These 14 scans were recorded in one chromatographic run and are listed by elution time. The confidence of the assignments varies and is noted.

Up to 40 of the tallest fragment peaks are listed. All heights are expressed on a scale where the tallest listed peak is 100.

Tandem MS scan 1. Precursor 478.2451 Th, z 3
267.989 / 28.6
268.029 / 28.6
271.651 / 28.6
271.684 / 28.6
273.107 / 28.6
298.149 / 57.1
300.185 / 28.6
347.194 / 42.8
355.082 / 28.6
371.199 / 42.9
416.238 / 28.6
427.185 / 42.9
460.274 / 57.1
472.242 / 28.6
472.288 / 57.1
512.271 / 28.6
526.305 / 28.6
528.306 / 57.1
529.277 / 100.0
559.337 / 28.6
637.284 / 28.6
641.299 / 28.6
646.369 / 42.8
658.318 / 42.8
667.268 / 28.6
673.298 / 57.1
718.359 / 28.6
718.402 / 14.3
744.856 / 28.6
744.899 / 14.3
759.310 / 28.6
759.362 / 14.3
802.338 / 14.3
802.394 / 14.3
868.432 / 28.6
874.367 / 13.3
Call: RVDTGEESVLEAK [95%]
Precursor mass error: -4.9 ppm | Neutral mass: 1431.713 Da
Interpreted peaks: y3+ 347.194 | y4+ 460.274 | y5+ 559.337 | y6+ 646.369 | b3+ 371.199 | b4+ 472.242 | b5+ 529.277 | b6+ 658.318 | b8+ 874.367 | y5-NH3++ 271.651 | b6-NH3+ 641.299 | internal SVL 300.185

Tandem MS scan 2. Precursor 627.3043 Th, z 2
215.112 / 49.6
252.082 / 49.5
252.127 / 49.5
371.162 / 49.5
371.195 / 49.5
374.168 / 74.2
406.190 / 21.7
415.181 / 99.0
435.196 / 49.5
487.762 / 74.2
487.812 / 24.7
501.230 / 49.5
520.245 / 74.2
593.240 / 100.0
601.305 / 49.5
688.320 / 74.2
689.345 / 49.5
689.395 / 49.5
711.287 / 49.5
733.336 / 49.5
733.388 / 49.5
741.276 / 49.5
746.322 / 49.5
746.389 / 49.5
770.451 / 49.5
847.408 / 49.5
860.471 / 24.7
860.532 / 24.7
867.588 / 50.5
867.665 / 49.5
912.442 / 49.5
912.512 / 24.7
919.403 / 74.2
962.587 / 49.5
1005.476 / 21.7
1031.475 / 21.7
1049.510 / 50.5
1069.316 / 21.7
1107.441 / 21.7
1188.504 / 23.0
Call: no reliable match
Neutral mass: 1252.594 Da

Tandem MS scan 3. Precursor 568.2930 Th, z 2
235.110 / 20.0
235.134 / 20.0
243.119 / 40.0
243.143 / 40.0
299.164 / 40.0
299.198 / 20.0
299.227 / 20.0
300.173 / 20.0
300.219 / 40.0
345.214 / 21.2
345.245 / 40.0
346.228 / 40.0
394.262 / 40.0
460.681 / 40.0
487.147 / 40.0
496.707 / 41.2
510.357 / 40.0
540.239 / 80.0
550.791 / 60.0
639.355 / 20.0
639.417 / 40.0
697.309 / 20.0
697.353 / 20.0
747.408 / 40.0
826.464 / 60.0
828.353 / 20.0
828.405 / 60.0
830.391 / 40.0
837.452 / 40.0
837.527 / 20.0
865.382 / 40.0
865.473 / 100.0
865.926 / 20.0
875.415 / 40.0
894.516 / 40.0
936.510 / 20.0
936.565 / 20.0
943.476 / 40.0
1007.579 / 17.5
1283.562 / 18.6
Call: not identified
Neutral mass: 1134.571 Da

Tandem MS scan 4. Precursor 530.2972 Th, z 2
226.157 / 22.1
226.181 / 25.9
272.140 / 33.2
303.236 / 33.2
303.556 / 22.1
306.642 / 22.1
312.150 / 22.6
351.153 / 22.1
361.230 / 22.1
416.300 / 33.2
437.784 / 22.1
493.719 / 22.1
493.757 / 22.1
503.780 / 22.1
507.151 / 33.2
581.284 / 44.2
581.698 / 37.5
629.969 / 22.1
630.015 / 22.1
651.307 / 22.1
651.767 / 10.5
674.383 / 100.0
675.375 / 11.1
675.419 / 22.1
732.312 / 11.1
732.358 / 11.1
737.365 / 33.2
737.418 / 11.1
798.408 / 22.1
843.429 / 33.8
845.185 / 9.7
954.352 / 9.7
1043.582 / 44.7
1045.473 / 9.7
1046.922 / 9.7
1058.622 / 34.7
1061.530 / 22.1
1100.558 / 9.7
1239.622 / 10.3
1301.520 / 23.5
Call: unidentified
Neutral mass: 1058.580 Da

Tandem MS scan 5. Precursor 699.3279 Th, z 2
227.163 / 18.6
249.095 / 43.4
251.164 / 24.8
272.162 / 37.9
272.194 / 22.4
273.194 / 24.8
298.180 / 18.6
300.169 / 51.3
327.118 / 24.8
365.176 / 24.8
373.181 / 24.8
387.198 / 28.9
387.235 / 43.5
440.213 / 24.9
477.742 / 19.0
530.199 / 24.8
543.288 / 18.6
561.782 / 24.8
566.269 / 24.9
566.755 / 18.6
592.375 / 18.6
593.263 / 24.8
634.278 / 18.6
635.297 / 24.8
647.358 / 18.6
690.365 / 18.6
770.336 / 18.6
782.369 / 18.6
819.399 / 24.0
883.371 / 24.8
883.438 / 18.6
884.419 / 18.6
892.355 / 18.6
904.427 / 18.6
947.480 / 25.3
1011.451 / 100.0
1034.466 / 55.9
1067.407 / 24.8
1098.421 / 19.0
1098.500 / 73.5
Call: IWSAGM(ox)EELM(ox)AK [50%]
Neutral mass: 1396.641 Da
Interpreted peaks: y3+ 365.176 | y7+ 883.371 | y9+ 1011.451 | y10+ 1098.500 | b2+ 300.169 | b3+ 387.198 | y10-CH4SO+ 1034.466 | y11-NH3++ 634.278 | b4-H2O+ 440.213

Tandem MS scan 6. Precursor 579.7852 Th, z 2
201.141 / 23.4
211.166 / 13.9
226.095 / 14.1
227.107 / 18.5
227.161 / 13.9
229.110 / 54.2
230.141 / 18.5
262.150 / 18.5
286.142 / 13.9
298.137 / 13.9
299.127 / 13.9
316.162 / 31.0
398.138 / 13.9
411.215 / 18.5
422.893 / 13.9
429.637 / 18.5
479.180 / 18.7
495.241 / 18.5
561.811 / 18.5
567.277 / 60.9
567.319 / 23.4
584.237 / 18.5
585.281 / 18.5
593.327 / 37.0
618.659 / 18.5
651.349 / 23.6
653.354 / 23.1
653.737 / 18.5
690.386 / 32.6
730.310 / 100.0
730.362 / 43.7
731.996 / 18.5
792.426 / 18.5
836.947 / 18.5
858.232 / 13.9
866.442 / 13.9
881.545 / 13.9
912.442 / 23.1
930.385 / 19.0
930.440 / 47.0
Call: LDSIYGTFDK [85%]
Precursor mass error: -4.0 ppm | Neutral mass: 1157.556 Da
Interpreted peaks: y2+ 262.150 | y5+ 567.277 | y6+ 730.362 | y8+ 930.440 | b2+ 229.110 | b3+ 316.162 | y8-H2O+ 912.442 | b3-H2O+ 298.137 | b4-H2O+ 411.215

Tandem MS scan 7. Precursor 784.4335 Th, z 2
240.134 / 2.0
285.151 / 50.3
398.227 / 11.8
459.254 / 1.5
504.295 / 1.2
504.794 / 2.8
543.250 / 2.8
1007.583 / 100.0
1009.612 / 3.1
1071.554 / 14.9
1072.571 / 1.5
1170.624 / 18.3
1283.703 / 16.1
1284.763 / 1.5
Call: RKASDADTVINIHK [55%]
Neutral mass: 1566.852 Da
Interpreted peaks: y12+ 1283.703

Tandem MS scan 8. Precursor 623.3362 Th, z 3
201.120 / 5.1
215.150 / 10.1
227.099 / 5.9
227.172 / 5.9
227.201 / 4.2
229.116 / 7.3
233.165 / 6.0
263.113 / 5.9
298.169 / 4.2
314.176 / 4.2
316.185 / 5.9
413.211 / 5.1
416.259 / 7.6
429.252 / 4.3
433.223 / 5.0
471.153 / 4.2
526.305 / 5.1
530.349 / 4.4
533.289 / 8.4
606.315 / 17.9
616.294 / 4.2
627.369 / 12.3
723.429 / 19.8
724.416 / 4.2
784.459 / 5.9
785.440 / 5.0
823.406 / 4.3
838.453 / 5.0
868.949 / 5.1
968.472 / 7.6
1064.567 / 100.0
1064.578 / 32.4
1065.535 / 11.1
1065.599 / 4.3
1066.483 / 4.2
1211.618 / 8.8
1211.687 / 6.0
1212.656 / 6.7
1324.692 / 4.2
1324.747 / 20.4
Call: no reliable match
Neutral mass: 1866.987 Da

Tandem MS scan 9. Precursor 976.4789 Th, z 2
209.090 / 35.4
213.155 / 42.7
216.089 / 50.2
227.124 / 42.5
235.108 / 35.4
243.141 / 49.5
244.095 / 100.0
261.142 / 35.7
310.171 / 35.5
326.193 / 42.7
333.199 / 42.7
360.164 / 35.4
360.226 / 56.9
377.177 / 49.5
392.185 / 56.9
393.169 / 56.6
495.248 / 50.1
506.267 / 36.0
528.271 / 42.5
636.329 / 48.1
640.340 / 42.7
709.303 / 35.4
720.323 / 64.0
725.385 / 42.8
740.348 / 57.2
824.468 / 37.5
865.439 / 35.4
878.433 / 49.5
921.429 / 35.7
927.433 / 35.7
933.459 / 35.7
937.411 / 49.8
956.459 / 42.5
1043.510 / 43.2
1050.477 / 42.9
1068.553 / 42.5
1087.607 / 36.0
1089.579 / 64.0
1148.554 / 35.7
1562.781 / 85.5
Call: not identified
Neutral mass: 1950.943 Da

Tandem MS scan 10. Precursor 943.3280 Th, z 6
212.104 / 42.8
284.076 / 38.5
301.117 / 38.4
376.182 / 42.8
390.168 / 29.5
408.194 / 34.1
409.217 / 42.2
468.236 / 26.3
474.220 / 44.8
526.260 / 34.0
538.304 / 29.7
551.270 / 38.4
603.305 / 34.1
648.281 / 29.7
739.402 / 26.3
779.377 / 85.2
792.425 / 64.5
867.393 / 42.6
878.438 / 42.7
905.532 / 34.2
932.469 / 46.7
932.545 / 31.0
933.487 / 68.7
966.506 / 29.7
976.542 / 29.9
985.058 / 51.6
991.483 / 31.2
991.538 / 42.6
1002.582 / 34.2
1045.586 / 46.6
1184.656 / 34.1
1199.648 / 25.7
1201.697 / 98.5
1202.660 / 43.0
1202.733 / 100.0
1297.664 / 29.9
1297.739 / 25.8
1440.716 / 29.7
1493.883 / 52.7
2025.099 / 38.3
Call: no peptide assigned
Neutral mass: 5653.924 Da

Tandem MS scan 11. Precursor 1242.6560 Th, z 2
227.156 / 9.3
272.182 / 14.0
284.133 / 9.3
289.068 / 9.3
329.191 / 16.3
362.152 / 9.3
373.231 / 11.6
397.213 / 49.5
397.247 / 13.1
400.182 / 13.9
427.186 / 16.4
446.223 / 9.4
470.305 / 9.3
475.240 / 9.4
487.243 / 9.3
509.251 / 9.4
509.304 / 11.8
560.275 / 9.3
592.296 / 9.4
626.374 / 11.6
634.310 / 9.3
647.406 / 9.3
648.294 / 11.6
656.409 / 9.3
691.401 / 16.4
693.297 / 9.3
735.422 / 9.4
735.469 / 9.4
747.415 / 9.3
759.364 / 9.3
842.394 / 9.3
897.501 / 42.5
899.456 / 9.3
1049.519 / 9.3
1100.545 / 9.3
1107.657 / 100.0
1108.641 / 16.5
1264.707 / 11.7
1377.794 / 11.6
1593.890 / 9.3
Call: DVVTYLAESEGGGVPLPSGGILTPR [90%]
Precursor mass error: +2.7 ppm | Neutral mass: 2483.297 Da
Interpreted peaks: y2+ 272.182 | y3+ 373.231 | y6+ 656.409 | y9+ 897.501 | y11+ 1107.657 | y15+ 1377.794 | y17+ 1593.890 | b4-H2O+ 397.213 | b5-H2O+ 560.275

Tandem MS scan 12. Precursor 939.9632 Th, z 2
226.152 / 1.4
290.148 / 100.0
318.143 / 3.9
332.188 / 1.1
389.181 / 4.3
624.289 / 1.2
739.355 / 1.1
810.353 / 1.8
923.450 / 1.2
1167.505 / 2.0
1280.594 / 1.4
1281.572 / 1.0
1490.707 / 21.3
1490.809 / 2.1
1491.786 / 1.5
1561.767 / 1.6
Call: WMAPEVIEHKPYNHK [60%]
Neutral mass: 1877.912 Da
Interpreted peaks: y7+ 923.450 | y12+ 1490.809 | y13+ 1561.767

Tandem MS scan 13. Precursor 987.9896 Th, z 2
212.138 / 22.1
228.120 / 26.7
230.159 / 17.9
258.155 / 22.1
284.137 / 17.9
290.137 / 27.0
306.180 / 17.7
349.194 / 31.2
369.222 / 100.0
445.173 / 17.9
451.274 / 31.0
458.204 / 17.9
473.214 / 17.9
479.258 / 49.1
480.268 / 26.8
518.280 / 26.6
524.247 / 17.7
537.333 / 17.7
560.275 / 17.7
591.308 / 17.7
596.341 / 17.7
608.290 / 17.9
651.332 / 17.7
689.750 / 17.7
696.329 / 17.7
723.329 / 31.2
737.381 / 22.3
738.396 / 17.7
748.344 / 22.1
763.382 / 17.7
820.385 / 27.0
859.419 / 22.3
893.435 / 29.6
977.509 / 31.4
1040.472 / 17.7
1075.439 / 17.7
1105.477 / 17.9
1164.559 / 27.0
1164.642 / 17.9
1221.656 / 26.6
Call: unknown
Neutral mass: 1973.965 Da

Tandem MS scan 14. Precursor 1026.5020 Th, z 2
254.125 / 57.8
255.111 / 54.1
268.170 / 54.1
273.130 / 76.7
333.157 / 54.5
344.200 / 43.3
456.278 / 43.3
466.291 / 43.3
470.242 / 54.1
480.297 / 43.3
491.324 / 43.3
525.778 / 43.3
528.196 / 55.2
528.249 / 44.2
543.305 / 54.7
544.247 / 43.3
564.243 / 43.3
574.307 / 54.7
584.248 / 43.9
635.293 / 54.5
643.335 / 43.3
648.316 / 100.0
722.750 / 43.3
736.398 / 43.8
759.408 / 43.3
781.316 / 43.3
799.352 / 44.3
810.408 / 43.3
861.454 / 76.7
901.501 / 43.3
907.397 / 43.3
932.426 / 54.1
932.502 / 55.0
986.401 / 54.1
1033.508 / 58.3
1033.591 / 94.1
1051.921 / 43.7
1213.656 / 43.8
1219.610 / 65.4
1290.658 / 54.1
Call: ANSLDFNAWTALIEETEK [90%]
Precursor mass error: +2.3 ppm | Neutral mass: 2050.989 Da
Interpreted peaks: y5+ 635.293 | y7+ 861.454 | y8+ 932.502 | y9+ 1033.508 | y10+ 1219.610 | y11+ 1290.658 | b6+ 648.316 | b3-H2O+ 255.111 | internal FNA 333.157

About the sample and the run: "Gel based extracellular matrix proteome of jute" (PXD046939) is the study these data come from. Derived from Corchorus olitorius. Conditions of this sample: strain: O-4; material: seedling. Enzymatic digestion was performed using trypsin. The peptides were measured on TripleTOF 6600.